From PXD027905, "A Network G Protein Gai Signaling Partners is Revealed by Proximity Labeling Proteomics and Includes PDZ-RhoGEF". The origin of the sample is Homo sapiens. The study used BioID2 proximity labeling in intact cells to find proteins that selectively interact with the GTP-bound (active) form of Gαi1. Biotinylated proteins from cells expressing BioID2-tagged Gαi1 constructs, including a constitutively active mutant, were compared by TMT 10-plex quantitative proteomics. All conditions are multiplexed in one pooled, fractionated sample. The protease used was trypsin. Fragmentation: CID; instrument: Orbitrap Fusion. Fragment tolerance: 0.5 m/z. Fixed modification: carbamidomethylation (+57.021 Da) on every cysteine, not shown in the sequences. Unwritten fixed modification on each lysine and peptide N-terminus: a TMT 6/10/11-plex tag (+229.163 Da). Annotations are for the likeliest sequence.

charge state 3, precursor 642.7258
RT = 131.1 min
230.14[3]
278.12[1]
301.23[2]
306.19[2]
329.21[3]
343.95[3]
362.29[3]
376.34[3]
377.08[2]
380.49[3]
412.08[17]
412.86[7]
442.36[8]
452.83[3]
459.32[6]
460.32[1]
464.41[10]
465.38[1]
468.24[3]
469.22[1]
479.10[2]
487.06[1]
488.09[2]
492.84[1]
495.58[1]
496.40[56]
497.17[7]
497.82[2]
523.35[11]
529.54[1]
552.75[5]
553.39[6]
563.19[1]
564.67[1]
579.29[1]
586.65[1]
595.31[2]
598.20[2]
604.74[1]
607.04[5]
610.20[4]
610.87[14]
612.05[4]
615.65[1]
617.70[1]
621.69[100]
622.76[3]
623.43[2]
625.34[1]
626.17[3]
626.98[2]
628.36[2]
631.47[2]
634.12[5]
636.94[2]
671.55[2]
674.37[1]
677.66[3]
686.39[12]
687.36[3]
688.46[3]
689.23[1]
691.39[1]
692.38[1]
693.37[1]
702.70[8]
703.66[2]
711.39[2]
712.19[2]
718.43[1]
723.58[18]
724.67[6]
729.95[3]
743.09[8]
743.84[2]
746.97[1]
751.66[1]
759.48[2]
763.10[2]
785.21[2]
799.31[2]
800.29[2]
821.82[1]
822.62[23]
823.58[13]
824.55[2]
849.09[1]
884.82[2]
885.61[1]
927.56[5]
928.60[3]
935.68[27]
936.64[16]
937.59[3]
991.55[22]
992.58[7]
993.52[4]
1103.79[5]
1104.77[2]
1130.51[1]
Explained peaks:
| m/z | ion |
|---|---|
| 376.34 | y_1 +K |
| 523.35 | y_2 +M(+15.99) |
| 686.39 | y_3 +Y |
| 991.55 | y_6 +PAH |
| 496.40 | y_6++ |
| 743.09 | y_11++ |
| 329.21 | b_1 +V |
| 442.36 | b_2 +L |
| 723.58 | b_5 +PAL |
| 822.62 | b_6 +V |
| 412.08 | b_6++ |
| 935.68 | b_7 +I |
| 1103.79 | b_9 +PA |
| 301.23 | a_1 |
| 687.36 | y_3 13C |
| 724.67 | b_5 13C |
| 936.64 | b_7 13C |
| 992.58 | y_6 13C |
Candidate sequences:
#1 VLPALVIPAHYM(+15.99)K (99%)
PTMs: oxidation on M12
Calculated monoisotopic mass: 1925.1578 Da
Precursor mass error: -1.2 ppm
Intensity explained: 43%
Bond coverage: 9 of 12
Source protein: Protein FAM171A1 (FAM171A1, Q5VUB5)
Organism: Homo sapiens